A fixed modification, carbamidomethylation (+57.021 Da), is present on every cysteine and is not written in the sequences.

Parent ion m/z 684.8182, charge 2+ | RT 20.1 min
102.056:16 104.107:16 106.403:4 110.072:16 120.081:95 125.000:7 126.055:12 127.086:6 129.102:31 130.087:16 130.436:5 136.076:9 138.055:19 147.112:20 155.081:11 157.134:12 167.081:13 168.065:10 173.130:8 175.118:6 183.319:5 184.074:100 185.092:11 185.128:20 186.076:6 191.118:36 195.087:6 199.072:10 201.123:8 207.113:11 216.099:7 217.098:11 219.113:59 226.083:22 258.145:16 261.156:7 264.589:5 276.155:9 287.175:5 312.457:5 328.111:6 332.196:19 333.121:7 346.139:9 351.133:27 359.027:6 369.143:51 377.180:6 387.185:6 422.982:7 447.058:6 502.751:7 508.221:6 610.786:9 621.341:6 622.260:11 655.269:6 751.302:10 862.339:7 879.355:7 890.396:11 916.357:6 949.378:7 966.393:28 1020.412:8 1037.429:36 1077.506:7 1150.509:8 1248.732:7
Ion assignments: y1 +K at 147.11; y2 +N at 261.16; y4 +CS at 508.22; y5 +N at 622.26; y6 +E at 751.30; y7 +Q at 879.36; y8 +S at 966.39; y9 +A at 1037.43; y10 +I at 1150.51; b2 +FA at 219.11; b3 +I at 332.20; y1-H2O at 129.10; y1-NH3 at 130.09; y7-NH3 at 862.34; y9-NH3 at 1020.41; a2 at 191.12; E immonium at 102.06; F immonium at 120.08
Top candidate: FAIASQENCSNK, probability 99%
Modified residues: only the fixed ones; Elemental formula: C56H89N17O21S; Matched intensity: 41%; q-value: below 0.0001; Residues the ladder does not order: F1-A2, C9-S10

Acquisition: Protease: trypsin. The fragments were produced by HCD.